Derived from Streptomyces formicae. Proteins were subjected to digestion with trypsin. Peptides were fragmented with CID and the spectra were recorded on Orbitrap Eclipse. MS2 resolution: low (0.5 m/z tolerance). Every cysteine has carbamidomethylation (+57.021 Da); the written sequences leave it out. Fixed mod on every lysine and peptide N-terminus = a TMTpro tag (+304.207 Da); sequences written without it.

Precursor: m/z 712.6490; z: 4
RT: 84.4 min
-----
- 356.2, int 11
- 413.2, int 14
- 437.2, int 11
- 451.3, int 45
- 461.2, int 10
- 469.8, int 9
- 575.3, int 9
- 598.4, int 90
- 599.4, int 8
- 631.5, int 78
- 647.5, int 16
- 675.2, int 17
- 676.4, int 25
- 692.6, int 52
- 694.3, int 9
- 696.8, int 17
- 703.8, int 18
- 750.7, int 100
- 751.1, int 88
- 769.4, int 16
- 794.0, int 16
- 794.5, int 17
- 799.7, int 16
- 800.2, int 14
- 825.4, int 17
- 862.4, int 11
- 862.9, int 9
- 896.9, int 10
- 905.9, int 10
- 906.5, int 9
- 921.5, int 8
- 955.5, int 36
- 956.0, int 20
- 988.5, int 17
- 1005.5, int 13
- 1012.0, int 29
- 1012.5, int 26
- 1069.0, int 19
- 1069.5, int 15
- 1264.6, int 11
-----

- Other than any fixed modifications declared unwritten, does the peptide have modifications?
  Yes, it bears oxidation on M16.

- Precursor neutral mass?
  M = (m/z − 1.00728) × 4 = 2846.567 Da.

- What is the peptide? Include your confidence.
  ALEGDKEWGESVLNLM[+15.9949]K
How sure: 0.99

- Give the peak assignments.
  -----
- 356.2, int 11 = y3^2
- 413.2, int 14 = y4^2
- 437.2, int 11 = ?
- 451.3, int 45 = y1
- 461.2, int 10 = a2
- 469.8, int 9 = y5^2
- 575.3, int 9 = ?
- 598.4, int 90 = y2
- 599.4, int 8 = y2 13C
- 631.5, int 78 = ?
- 647.5, int 16 = ?
- 675.2, int 17 = b4
- 676.4, int 25 = b7^2
- 692.6, int 52 = ?
- 694.3, int 9 = y3-NH3
- 696.8, int 17 = ?
- 703.8, int 18 = ?
- 750.7, int 100 = ?
- 751.1, int 88 = ?
- 769.4, int 16 = b8^2
- 794.0, int 16 = ?
- 794.5, int 17 = ?
- 799.7, int 16 = ?
- 800.2, int 14 = ?
- 825.4, int 17 = y4
- 862.4, int 11 = b10^2
- 862.9, int 9 = ?
- 896.9, int 10 = b11-H2O^2
- 905.9, int 10 = b11^2
- 906.5, int 9 = ?
- 921.5, int 8 = y5-NH3
- 955.5, int 36 = b12^2
- 956.0, int 20 = ?
- 988.5, int 17 = ?
- 1005.5, int 13 = ?
- 1012.0, int 29 = b13^2
- 1012.5, int 26 = ?
- 1069.0, int 19 = b14^2
- 1069.5, int 15 = ?
- 1264.6, int 11 = ?
-----

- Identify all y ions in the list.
  y1, y2, y3, y4 and y5.

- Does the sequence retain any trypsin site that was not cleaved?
  1 skipped, after K6.